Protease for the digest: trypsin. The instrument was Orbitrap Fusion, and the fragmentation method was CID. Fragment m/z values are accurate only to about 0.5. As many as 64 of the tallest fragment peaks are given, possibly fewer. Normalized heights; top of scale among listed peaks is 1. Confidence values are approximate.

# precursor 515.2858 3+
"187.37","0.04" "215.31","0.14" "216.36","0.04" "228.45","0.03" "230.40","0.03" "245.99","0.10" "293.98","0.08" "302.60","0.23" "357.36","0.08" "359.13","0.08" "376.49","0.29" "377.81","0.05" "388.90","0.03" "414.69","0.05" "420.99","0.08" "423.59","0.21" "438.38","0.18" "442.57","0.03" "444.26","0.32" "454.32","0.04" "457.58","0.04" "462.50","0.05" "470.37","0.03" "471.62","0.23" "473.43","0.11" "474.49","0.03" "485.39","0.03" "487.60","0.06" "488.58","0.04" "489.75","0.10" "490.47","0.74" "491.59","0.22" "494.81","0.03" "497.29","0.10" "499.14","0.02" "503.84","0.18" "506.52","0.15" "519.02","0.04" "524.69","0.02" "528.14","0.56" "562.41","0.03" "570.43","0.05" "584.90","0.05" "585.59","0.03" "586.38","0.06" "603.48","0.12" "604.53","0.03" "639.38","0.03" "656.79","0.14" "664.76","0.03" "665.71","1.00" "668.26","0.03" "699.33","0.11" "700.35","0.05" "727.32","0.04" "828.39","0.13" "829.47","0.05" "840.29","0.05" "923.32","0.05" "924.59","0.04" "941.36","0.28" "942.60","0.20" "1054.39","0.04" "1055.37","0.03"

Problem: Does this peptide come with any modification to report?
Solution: Yes; a TMT 6/10/11-plex tag on K11.

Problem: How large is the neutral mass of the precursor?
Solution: Subtract 1.00728 from the m/z and multiply the result by 3: 1542.836 Da.

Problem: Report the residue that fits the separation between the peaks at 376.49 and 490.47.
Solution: Between the peaks lies a gap of 113.98, matching asparagine (N), for which the residue mass is 114.04.

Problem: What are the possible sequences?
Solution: LTPEEEEILNK(tmt)
Reliability: 0.99

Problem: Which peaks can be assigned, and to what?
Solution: b2 215.31, y2(2+) 245.99, y3(2+) 302.60, y4(2+) or y1-NH3 359.13, y1 376.49, y5(2+) 423.59, b8(2+) 471.62, y2-NH3 473.43, y2-NH3 M+1 474.49, y2 490.47, y2 M+1 491.59, b9(2+) 528.14, b5 570.43, b10(2+) 584.90, y3 603.48, y3 M+1 604.53, y9(2+) 665.71, b6 699.33, b6 M+1 700.35, b7 828.39, b7 M+1 829.47, b8 941.36

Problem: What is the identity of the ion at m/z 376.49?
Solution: m/z 376.49 represents y1, namely the last residue (K), charge 1+.

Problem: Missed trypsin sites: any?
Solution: It has none.

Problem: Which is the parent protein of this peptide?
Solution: Small ribosomal subunit protein eS8 (Rps8, P62242), residues 129 to 139.

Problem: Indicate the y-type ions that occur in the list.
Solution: y1, y2, y3, y5 and y9.